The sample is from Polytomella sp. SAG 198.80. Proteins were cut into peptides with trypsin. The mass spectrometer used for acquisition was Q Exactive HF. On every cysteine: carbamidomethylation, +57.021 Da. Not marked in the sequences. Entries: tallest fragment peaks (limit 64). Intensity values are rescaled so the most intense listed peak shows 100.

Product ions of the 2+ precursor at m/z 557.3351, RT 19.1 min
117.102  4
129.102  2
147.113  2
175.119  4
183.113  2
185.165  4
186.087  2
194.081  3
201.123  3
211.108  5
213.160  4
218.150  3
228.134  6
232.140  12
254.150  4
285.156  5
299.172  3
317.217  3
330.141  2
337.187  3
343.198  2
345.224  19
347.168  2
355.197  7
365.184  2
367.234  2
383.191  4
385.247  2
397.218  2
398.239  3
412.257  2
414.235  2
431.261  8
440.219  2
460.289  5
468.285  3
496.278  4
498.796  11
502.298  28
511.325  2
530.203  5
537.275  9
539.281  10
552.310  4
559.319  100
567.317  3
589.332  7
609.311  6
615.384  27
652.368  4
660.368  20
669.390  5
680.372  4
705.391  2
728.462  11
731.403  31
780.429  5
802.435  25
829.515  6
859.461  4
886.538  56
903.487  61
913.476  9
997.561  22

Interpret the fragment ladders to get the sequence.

The precursor ion (m/z 557.3351, charge 2+) has a neutral mass of 1112.656 Da.

y series, read from the C-terminus, starting from water plus a proton (19.018):
y1 147.113: +128.095 = K
y2 218.150: +71.037 = A
y3 317.217: +99.067 = V
y4 431.261: +114.044 = N
y5 502.298: +71.037 = A
y6 615.384: +113.086 = L/I
y7 728.462: +113.078 = L/I
y8 829.515: +101.053 = T
y9 886.538: +57.023 = G
Gap between the last y ion and the whole peptide (MH+): 227.12 = a gap (could be A + R, or L/I + N, or Q + V, in either order)

b series from the N-terminal end, starting value H+ (1.007):
b2 228.134: +227.127 = a gap (could be A + R, or L/I + N, or Q + V, in either order)
b3 285.156: +57.022 = G

From these steps alone: {227.127}GTLLANVAK. Read L as L or I.

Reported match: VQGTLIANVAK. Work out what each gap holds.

The gap of 227.127 is VQ, calculated 227.127.
Calculated mass 1112.655 Da; observed 1112.656 Da.

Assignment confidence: very high
Peak identities:
886.538,y9
502.298,y5
615.384,y6
997.561,y10-NH3
728.462,y7
498.796,y10-H2O²⁺
431.261,y4
829.515,y8
228.134,b2
780.429,b8-NH3
211.108,b2-NH3
285.156,b3
317.217,y3
201.123,y2-NH3
218.150,y2
398.239,internal IANV
299.172,internal IAN
412.257,internal LIAN
385.247,internal GTLI
414.235,y4-NH3
147.113,y1
129.102,y1-H2O